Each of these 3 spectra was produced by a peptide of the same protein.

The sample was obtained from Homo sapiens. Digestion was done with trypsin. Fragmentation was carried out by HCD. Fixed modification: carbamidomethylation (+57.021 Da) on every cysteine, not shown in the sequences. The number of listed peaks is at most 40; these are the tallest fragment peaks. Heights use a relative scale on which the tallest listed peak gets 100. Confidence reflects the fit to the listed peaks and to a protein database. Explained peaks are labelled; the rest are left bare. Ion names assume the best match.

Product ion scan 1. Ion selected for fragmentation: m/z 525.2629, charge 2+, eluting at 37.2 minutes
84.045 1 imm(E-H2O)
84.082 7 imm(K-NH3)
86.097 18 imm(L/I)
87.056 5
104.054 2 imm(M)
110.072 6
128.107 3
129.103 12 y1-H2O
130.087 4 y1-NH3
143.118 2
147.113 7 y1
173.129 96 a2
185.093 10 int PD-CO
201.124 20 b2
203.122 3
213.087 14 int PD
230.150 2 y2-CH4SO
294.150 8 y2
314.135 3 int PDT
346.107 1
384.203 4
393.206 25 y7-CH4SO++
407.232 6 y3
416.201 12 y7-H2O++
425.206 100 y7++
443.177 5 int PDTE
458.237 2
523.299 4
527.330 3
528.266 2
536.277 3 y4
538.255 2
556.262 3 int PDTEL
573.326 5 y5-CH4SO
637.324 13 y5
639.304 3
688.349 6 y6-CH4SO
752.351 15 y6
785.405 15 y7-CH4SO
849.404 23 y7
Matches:
1. SLPDTELM(ox)K | very strong, 99%

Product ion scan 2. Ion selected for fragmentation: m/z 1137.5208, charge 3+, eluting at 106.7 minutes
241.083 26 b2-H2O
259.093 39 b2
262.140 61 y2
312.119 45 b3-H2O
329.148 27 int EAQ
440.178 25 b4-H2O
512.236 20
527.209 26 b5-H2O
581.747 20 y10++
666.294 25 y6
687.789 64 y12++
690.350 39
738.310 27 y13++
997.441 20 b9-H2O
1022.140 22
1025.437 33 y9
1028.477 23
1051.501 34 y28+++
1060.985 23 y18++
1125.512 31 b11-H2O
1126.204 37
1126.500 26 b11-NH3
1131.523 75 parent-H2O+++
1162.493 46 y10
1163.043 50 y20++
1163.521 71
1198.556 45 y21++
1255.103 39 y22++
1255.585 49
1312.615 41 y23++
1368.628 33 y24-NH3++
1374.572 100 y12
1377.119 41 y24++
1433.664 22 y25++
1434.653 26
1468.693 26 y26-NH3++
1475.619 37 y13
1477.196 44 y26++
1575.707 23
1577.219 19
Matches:
1. EEAQSLEDLAGFKELFQTPDHTEESTTDDK | very strong, 99%

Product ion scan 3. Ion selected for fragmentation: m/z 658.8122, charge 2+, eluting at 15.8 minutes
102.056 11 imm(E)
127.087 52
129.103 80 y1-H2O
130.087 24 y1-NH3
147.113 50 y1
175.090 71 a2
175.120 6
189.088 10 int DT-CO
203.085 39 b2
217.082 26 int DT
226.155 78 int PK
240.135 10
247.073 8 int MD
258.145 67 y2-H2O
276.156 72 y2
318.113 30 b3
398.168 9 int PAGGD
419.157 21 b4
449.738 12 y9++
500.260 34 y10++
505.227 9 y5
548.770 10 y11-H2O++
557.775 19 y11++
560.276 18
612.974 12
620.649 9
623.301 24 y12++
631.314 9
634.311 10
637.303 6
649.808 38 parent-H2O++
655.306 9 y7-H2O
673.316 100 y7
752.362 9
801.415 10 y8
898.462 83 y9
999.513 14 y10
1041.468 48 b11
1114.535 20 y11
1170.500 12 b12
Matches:
1. AMDTPKPAGGDEK | very strong, 99%

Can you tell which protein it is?
Proliferation marker protein Ki-67 (MKI67, P46013).